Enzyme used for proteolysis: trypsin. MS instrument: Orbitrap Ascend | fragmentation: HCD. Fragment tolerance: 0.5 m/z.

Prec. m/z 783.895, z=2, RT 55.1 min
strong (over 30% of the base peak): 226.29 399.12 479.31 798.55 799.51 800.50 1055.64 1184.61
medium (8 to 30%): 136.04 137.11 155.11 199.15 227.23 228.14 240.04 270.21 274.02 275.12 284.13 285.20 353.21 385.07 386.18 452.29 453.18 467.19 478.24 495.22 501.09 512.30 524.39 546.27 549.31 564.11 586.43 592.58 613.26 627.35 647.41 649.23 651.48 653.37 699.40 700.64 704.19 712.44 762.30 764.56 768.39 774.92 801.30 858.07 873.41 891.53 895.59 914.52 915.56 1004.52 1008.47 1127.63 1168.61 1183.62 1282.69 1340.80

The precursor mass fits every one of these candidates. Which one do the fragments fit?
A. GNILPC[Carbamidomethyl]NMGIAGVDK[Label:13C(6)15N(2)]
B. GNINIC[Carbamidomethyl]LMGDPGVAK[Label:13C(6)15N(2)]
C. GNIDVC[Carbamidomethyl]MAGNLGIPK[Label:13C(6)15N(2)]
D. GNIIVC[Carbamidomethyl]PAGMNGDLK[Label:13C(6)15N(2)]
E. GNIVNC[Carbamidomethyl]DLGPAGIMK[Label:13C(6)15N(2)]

Option B. The b and y ion matches total 6 for A, 11 for B, 4 for C, 5 for D and 7 for E.

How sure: near certain
Fragment matches: 226.29 (y2), 479.31 (y5), 651.48 (y7), 895.59 (y9), 1055.64 (y10), 1168.61 (y11), 1282.69 (y12), 399.12 (b4), 512.30 (b5), 495.22 (b5-NH3), 768.39 (b7-NH3), 155.11 (y1 or b2-NH3), 774.92 (p-H2O 2+)